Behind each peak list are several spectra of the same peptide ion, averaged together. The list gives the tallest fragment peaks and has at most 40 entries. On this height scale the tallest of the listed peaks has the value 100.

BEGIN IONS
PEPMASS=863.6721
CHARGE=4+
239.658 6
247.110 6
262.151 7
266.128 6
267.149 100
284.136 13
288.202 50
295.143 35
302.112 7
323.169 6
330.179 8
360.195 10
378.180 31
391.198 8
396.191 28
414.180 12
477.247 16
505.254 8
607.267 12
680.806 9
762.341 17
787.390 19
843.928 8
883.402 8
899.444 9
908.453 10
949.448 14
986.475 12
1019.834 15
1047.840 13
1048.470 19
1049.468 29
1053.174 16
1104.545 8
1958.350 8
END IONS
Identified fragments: 288.202 [y2 +IR], 787.390 [y13²⁺], 843.928 [y14²⁺ +I], 908.453 [y15²⁺ +E], 986.475 [y24³⁺], 1053.174 [y26³⁺ +TV], 295.143 [b2 +FF], 396.191 [b3 +T], 680.806 [b11²⁺], 762.341 [b12²⁺ +Y], 883.402 [b14²⁺ +LE], 360.195 [y5-NH3²⁺], 899.444 [y15-H2O²⁺], 378.180 [b3-H2O], 477.247 [b4-H2O], 267.149 [a2], 391.198 [int NYL]
Leading candidate: FFTVLDDDRHNYLEISAIHNEEGYREIR, probable
Modified residues: none; Formula: C153H227N43O49; Matched intensity: 66%; Order not fixed by the main ion series: L5-N11, S16-E26, I27-R28

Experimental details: The sample was sourced from Escherichia coli. Fragmented using HCD.